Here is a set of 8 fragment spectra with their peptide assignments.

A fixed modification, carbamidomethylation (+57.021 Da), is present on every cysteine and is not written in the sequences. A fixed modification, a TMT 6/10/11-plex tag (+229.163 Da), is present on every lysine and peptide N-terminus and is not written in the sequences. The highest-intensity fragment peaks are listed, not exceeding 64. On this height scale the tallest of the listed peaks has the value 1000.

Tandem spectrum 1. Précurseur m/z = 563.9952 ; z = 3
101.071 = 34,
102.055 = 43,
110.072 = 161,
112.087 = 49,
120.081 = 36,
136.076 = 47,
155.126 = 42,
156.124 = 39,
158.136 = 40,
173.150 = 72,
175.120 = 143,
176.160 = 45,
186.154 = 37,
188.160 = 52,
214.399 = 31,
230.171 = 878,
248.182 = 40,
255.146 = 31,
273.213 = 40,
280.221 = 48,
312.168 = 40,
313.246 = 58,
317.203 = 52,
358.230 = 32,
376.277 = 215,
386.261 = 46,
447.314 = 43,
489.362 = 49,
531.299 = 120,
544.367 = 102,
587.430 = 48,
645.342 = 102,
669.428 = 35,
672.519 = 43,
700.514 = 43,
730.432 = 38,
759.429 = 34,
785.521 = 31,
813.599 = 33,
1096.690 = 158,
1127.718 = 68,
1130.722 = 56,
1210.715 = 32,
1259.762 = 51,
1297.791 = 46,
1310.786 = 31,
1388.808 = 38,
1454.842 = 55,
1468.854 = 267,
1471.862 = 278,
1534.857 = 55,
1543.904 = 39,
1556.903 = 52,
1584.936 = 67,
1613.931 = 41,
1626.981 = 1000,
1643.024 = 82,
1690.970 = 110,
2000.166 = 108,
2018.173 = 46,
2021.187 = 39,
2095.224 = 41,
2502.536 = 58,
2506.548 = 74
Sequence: SVDGGLM[Oxidation]VKGPR
Chance of being right: 0.90
Other contenders: none close
PTMs: oxidation on M7 | Calculated monoisotopic mass: 1688.9649 Da | Explained intensity: 26% | Protein match: Afadin (AFDN, P55196) | Measured neutral mass: 1688.964 Da | Stretches of unproven order: V2-D3, L6-M7, V8-P11
Assignments:
112.087	imm(R-17)
175.120	y1
230.171	whole tag
255.146	y2-17
312.168	y3-17
317.203	b1
531.299	b3
645.342	b5
669.428	y4-17
785.521	y5
1210.715	y10-64
1297.791	b9-64

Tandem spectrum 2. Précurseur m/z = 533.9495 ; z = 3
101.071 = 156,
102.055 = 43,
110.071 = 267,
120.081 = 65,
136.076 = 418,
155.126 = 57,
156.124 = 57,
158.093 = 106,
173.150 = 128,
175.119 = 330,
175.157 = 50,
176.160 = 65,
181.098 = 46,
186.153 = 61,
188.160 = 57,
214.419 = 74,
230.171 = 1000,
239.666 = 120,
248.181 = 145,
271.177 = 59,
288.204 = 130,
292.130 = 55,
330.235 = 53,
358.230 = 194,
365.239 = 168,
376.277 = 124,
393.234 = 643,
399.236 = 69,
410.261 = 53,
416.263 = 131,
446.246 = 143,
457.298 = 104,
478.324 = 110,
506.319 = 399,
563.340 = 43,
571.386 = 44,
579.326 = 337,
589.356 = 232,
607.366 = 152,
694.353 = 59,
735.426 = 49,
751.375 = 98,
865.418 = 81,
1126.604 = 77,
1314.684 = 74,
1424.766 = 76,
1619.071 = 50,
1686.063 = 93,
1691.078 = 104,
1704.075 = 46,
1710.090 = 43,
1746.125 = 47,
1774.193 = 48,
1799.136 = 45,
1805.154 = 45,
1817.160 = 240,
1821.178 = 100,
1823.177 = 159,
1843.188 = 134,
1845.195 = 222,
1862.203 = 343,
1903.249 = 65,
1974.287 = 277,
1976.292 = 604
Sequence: YITQNGDYQLR
Chance of being right: 0.99
Other contenders: none close
PTMs: only the fixed ones | Calculated monoisotopic mass: 1598.8256 Da | Explained intensity: 49% | Protein match: AP-1 complex subunit mu-1 (AP1M1, Q9BXS5) | Measured neutral mass: 1598.827 Da | Stretches of unproven order: none
Assignments:
101.071	imm(Q)
136.076	imm(Y)
158.093	y1-17
175.119	y1
230.171	whole tag
271.177	y2-17
288.204	y2
365.239	a1
393.234	b1
399.236	y3-17
416.263	y3
478.324	a2
506.319	b2
579.326	y4
589.356	b3-18
607.366	b3
694.353	y5
735.426	b4
751.375	y6
865.418	y7

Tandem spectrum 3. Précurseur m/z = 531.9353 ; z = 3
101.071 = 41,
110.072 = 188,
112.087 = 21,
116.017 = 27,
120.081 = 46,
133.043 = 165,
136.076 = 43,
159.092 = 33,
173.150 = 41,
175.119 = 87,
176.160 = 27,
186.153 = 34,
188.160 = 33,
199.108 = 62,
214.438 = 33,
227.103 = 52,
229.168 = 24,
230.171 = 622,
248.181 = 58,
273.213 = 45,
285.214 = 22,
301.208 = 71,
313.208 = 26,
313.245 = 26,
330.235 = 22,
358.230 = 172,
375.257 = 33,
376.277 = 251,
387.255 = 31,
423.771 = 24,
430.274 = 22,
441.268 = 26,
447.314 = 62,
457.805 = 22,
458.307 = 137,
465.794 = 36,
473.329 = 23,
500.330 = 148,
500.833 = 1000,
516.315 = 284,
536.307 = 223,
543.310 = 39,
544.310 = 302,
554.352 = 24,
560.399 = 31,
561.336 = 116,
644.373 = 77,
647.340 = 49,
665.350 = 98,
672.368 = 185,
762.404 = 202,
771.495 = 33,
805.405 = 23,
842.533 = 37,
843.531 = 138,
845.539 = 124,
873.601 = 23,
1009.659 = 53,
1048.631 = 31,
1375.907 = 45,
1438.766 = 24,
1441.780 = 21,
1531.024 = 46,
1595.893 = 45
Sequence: AGWQCPECK
Chance of being right: 0.99
Other contenders: none close
PTMs: only the fixed ones | Calculated monoisotopic mass: 1592.7845 Da | Explained intensity: 47% | Measured neutral mass: 1592.784 Da | Stretches of unproven order: none
Assignments:
101.071	imm(Q)
133.043	imm(C(cam))
159.092	imm(W)
230.171	whole tag
273.213	a1
301.208	b1
330.235	a2
358.230	b2
376.277	y1
516.315	a3
536.307	y2
544.310	b3
644.373	a4
647.340	y3-18
665.350	y3
672.368	b4
762.404	y4

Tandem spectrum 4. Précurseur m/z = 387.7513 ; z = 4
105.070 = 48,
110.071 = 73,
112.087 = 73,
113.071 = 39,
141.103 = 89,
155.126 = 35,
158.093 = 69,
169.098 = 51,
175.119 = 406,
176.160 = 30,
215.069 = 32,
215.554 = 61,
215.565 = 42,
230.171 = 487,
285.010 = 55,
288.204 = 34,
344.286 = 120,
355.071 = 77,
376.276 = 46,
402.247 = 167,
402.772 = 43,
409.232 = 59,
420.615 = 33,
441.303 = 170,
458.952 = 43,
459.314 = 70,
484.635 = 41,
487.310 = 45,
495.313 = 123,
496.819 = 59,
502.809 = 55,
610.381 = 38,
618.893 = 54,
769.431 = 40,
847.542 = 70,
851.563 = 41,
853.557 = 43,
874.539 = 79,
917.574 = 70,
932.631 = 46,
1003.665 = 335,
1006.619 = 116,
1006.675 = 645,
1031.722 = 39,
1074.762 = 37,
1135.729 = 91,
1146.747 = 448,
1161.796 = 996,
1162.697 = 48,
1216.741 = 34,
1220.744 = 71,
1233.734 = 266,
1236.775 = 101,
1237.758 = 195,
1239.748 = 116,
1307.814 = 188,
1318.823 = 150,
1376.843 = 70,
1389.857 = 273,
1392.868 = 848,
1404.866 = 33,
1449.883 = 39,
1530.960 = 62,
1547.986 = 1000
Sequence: SKKDINR
Chance of being right: 0.90
Other contenders: none close
PTMs: only the fixed ones | Calculated monoisotopic mass: 1546.9764 Da | Explained intensity: 30% | Protein match: Girdin (CCDC88A, Q3V6T2) | Measured neutral mass: 1546.976 Da | Stretches of unproven order: S1-K2
Assignments:
112.087	imm(R-17)
158.093	y1-17
175.119	y1
230.171	whole tag
402.247	y3
420.615	b5^3+
874.539	y5
1031.722	b3
1146.747	b4
1547.986	prec

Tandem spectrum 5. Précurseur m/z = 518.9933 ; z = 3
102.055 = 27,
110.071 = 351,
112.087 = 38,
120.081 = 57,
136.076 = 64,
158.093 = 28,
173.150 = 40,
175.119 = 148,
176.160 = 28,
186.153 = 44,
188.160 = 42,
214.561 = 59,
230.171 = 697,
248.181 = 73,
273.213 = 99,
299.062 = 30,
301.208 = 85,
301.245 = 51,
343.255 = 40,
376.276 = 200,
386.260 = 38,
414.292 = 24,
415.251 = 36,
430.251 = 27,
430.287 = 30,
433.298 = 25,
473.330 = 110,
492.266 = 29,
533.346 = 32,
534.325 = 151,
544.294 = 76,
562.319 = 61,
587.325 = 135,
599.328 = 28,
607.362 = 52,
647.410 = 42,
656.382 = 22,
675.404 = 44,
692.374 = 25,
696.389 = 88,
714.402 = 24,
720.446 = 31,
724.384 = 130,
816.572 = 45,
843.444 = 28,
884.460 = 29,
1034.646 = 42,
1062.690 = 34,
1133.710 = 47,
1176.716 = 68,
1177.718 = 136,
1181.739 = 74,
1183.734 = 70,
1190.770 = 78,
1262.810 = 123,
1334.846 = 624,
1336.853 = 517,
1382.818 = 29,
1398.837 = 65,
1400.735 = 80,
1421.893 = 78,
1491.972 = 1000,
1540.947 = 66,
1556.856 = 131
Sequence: AGGFLM[Oxidation]KK
Chance of being right: 0.90
Other contenders: none close
PTMs: oxidation on M6 | Calculated monoisotopic mass: 1553.9572 Da | Explained intensity: 23% | Protein match: Phosphoglycerate kinase 1 (PGK1, P00558) | Measured neutral mass: 1553.958 Da | Stretches of unproven order: M6-K7
Assignments:
120.081	imm(F)
230.171	whole tag
273.213	a1
301.208	b1
376.276	y1
415.251	b3
534.325	a4
562.319	b4
647.410	a5
675.404	b5
816.572	y3-64
1190.770	y7-64

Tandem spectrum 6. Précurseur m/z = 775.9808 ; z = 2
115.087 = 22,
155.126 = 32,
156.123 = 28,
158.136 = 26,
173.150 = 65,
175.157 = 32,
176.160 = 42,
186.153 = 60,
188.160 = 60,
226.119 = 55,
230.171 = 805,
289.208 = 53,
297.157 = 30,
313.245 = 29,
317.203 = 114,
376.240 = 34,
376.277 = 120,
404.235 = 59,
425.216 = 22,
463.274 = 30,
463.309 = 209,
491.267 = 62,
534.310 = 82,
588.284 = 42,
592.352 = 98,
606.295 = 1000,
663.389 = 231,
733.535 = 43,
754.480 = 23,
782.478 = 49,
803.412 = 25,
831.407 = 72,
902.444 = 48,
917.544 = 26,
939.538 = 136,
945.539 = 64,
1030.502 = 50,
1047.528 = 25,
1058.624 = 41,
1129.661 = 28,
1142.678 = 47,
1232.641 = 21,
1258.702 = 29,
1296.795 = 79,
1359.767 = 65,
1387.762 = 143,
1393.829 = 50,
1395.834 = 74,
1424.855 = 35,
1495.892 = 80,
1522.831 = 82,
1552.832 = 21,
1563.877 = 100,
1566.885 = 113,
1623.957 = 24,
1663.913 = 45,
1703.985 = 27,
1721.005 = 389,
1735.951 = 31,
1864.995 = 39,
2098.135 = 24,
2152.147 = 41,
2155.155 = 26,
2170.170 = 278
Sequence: CSLIDKK
Chance of being right: 0.85
Other contenders: none close
PTMs: only the fixed ones | Calculated monoisotopic mass: 1549.9470 Da | Explained intensity: 16% | Protein match: CD166 antigen (ALCAM, Q13740) | Measured neutral mass: 1549.947 Da | Stretches of unproven order: C1-D5
Assignments:
230.171	whole tag
376.277	y1
733.535	y2

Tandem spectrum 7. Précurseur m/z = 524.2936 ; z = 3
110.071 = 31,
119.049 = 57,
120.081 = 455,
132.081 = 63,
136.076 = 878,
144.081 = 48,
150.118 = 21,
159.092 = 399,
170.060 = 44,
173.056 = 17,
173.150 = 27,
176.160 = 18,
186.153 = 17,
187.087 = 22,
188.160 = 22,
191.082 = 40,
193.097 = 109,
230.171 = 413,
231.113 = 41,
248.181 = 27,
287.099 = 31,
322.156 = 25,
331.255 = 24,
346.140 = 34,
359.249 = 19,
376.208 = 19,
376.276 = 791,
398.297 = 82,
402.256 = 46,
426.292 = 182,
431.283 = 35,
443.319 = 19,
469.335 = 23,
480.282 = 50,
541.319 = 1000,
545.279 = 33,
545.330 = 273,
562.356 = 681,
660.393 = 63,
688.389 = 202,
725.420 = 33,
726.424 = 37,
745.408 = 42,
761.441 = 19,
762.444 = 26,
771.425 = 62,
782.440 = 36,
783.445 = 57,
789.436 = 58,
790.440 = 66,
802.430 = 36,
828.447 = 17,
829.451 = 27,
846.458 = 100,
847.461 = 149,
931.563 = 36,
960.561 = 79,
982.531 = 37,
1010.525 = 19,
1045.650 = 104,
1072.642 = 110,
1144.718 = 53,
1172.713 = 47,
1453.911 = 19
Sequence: PVDFTGYWK
Chance of being right: 0.99
Other contenders: none close
PTMs: only the fixed ones | Calculated monoisotopic mass: 1569.8597 Da | Explained intensity: 75% | Protein match: Retinol-binding protein 1 (RBP1, P09455) | Measured neutral mass: 1569.859 Da | Stretches of unproven order: P1-V2
Assignments:
120.081	imm(F)
136.076	imm(Y)
159.092	imm(W)
230.171	whole tag
359.249	y1-17
376.276	y1
398.297	a2
426.292	b2
541.319	b3
545.330	y2-17
562.356	y2
660.393	a4
688.389	b4
725.420	y3
761.441	a5
771.425	b5-18
782.440	y4
789.436	b5
828.447	b6-18
846.458	b6

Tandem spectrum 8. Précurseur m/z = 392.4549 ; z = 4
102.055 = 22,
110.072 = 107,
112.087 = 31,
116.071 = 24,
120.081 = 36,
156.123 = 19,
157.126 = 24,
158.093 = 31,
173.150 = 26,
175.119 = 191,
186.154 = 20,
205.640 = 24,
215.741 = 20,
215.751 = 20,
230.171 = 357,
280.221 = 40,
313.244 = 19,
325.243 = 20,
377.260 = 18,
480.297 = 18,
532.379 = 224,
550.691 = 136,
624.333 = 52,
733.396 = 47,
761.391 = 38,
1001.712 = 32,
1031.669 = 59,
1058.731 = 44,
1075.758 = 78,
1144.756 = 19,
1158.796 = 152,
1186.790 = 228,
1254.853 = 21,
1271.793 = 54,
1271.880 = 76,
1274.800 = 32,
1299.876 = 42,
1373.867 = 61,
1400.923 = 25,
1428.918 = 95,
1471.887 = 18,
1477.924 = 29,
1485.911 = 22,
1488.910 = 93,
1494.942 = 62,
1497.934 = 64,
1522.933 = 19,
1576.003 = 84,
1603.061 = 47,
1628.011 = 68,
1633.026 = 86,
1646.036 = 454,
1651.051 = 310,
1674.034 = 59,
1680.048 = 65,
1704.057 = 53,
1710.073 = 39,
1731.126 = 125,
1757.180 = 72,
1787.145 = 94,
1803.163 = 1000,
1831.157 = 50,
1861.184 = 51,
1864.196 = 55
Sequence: AHADHIGQGFER
Chance of being right: 0.90
Other contenders: none close
PTMs: only the fixed ones | Calculated monoisotopic mass: 1565.7902 Da | Explained intensity: 16% | Protein match: Lysine-specific demethylase RSBN1L (RSBN1L, Q6PCB5) | Measured neutral mass: 1565.790 Da | Stretches of unproven order: A1-D4, I6-E11
Assignments:
102.055	imm(E)
110.072	imm(H)
112.087	imm(R-17)
120.081	imm(F)
158.093	y1-17
175.119	y1
230.171	whole tag
624.333	b4
733.396	a5
761.391	b5

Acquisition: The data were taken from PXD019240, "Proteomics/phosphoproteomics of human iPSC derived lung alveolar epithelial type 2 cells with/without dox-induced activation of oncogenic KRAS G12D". Origin (species): Homo sapiens. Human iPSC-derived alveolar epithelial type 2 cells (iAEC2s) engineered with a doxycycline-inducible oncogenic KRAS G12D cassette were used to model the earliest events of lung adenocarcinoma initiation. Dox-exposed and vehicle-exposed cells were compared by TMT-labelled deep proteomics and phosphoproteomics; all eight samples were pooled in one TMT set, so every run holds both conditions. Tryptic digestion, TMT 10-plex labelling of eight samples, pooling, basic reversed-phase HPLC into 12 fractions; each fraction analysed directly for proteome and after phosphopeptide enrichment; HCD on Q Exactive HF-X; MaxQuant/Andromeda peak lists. The enzyme used for digestion was trypsin. Acquisition instrument: Q Exactive HF-X. Fragment peaks have been charge-reduced to 1+ wherever their charge could be determined.